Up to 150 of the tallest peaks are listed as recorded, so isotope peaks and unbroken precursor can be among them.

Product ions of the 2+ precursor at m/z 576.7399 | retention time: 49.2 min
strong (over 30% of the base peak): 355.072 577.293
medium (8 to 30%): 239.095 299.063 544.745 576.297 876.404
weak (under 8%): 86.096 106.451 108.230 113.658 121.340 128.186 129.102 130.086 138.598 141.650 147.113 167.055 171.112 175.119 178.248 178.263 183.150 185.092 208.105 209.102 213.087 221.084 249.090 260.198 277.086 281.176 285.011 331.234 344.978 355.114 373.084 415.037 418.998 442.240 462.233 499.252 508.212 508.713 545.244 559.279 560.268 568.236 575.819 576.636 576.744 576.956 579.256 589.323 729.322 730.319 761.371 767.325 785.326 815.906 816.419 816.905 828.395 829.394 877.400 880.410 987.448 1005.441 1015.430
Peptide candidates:
- M(+15.99)EDGDEEALK - confident, 99%
PTMs: oxidation on M1
Chemical formula: C45H73N11O22S
Theoretical neutral mass: 1151.4652 Da
Error: +0.0 ppm
Matched intensity: 19%
Backbone bonds with an ion: 7 of 9
Observed mass: 1151.465 Da
Explained peaks:
86.10,imm. L/I
129.10,y(1)-H2O
130.09,y(1)-NH3
147.11,y(1)
213.09,b(2)-CH4SO
249.09,a(2)
260.20,y(2)
277.09,b(2)
331.23,y(3)
544.75,parent-CH4SO(2+)
545.24,parent-CH4SO(2+) M+1
568.24,parent-NH3(2+)
576.74,parent(2+)
589.32,y(5)
761.37,y(7)
876.40,y(8)
877.40,y(8) M+1
1005.44,y(9)

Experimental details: Experimental condition: organism: Saccharomyces cerevisiae. Protease used: trypsin. Dissociation method: HCD.